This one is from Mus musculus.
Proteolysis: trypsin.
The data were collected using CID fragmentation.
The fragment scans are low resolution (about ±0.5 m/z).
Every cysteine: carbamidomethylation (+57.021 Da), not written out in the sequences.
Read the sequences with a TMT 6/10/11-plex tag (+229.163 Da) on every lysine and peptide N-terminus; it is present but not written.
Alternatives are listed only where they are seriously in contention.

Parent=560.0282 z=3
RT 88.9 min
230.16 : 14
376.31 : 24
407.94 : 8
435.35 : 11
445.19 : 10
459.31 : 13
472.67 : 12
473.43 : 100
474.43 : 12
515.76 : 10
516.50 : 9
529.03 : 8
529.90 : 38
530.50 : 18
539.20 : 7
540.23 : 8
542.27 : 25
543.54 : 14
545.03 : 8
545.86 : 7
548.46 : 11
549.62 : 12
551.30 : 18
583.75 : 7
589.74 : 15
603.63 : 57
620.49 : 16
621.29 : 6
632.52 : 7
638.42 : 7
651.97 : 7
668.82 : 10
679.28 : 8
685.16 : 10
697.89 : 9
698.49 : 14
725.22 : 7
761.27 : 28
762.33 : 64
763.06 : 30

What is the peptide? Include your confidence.
LKGGMLFPK
Estimated probability: 0.98

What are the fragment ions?
mz,ion
376.31,y1
473.43,y2
620.49,y3
668.82,y8^2
407.94,b4^2
529.90,b6^2
603.63,b7^2
651.97,b8^2
474.43,y2 iso1
621.29,y3 iso1